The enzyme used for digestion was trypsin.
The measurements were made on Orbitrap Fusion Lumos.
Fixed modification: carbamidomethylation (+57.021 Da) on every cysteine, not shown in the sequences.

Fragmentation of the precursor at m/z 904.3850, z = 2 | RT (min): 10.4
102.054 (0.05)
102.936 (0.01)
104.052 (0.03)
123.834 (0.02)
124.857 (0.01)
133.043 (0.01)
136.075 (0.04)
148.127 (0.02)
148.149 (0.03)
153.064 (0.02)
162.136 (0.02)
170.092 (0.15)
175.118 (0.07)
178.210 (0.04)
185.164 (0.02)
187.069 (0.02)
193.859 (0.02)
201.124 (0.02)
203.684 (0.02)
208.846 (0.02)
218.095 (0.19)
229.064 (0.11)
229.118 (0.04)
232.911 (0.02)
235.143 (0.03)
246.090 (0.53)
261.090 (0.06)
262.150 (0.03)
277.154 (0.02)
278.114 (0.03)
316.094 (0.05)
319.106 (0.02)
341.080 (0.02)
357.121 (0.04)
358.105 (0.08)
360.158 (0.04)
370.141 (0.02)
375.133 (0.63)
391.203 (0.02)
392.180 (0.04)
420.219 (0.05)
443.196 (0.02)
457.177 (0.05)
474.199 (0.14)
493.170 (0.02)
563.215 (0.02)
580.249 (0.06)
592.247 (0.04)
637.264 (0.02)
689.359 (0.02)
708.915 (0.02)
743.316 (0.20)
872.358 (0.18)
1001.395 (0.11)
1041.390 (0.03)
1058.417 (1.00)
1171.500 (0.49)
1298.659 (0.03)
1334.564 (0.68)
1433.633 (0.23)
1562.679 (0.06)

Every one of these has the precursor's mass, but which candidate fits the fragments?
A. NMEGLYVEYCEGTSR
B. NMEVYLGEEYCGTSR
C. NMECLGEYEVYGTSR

B, that is, NMEVYLGEEYCGTSR. Tally of matched b and y ions: 9 for A, 16 for B and 7 for C.

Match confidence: very high, 99%
Explained peaks:
| m/z | ion |
|---|---|
| 102.054 | immonium E |
| 104.052 | immonium M |
| 133.043 | immonium C(cam) |
| 136.075 | immonium Y |
| 175.118 | y1 |
| 187.069 | GE internal |
| 201.124 | EV-CO internal |
| 218.095 | a2 |
| 229.064 | b2-NH3 |
| 229.118 | EV internal |
| 246.090 | b2 |
| 261.090 | ME internal |
| 262.150 | y2 |
| 277.154 | YL internal |
| 319.106 | CGT internal |
| 357.121 | b3-H2O |
| 358.105 | b3-NH3 |
| 360.158 | MEV internal |
| 375.133 | b3 |
| 392.180 | EVY internal |
| 420.219 | y4 |
| 457.177 | b4-NH3 |
| 474.199 | b4 |
| 580.249 | y5 |
| 637.264 | b5 |
| 743.316 | y6 |
| 872.358 | y7 |
| 1001.395 | y8 |
| 1041.390 | y9-NH3 |
| 1058.417 | y9 |
| 1171.500 | y10 |
| 1334.564 | y11 |
| 1433.633 | y12 |
| 1562.679 | y13 |